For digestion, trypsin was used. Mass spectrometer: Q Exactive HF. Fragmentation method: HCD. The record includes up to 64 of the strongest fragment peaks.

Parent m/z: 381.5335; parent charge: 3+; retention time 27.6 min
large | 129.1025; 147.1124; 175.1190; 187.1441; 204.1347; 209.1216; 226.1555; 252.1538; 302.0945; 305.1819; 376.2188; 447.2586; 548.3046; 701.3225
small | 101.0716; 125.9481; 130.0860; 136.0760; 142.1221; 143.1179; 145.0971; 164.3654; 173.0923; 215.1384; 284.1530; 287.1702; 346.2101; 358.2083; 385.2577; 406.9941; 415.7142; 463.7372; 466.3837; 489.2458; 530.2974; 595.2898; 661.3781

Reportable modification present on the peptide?
Yes, specifically oxidation on M1.

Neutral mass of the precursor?
1141.579 Da, the result of (m/z minus 1.00728) times 3.

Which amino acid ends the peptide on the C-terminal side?
Lysine, K.

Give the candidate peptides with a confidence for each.
#1 M(+15.99)KYGVTAATGK (prob. 0.99)

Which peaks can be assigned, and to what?
129.1025: y1-H2O; 130.0860: y1-NH3; 136.0760: immonium Y; 147.1124: y1; 204.1347: y2; 287.1702: y3-H2O; 305.1819: y3; 358.2083: y4-H2O; 376.2188: y4; 447.2586: y5; 530.2974: y6-H2O; 548.3046: y6; 595.2898: b5

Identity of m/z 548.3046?
Peak at m/z 548.3046, assigned y6: the last 6 residues (TAATGK), charge 1+.

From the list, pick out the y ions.
y1, y2, y3, y4, y5 and y6.

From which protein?
NAD(P)-dependent oxidoreductase (BSQ49_11065, A0A3S6QWX8, Liquorilactobacillus hordei), residues 1 to 11.

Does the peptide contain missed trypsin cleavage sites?
Yes; the enzyme missed 1, after K2.